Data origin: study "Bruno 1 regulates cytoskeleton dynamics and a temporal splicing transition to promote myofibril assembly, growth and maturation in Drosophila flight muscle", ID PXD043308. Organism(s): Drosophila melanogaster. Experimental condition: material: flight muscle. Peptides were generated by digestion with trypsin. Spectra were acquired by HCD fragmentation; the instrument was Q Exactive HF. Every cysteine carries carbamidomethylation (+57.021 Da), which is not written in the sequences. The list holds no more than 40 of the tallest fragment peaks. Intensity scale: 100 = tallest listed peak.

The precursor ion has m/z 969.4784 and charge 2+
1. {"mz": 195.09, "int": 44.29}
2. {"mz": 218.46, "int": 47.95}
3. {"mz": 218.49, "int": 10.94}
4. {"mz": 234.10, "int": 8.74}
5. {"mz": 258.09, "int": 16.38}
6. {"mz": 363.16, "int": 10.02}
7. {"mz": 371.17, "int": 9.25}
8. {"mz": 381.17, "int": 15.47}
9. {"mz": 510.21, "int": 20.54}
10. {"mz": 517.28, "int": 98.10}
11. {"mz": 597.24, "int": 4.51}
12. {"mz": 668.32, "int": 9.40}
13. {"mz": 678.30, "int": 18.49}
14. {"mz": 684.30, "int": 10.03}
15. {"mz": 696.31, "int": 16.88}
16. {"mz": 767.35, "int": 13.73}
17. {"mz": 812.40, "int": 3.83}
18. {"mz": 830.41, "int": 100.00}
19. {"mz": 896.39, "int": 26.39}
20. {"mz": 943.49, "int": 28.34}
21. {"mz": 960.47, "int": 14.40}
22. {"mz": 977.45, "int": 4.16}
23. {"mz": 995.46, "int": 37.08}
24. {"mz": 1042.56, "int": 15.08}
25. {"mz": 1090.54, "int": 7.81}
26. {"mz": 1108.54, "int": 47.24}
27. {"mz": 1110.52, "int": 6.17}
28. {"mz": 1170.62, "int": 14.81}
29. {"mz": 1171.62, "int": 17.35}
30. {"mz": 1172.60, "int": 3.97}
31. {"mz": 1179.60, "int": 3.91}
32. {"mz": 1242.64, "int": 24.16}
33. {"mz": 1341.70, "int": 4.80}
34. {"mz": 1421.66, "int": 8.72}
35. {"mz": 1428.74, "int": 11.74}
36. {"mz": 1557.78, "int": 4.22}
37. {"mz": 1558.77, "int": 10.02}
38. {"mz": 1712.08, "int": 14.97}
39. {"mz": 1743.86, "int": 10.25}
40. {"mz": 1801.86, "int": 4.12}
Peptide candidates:
  HGWESVAEVLPSEPCLK: high, 99%
Matched intensity: 81%; Backbone bonds with an ion: 10 of 16; Residues the ladder does not order: H1-G2, P11-E13, P14-K17
Fragment assignments: 195.09 is b2; 258.09 is internal PC; 363.16 is b3-H2O; 371.17 is internal PCL; 381.17 is b3; 510.21 is b4; 517.28 is y4; 597.24 is b5; 668.32 is a6; 678.30 is b6-H2O; 684.30 is internal PSEPCL; 696.31 is b6; 767.35 is b7; 812.40 is y7-H2O; 830.41 is y7; 896.39 is b8; 943.49 is y8; 960.47 is precursor-H2O 2+; 977.45 is b9-H2O; 995.46 is b9; 1042.56 is y9; 1090.54 is b10-H2O; 1108.54 is b10; 1242.64 is y11; 1421.66 is b13; 1428.74 is y13; 1557.78 is y14; 1743.86 is y15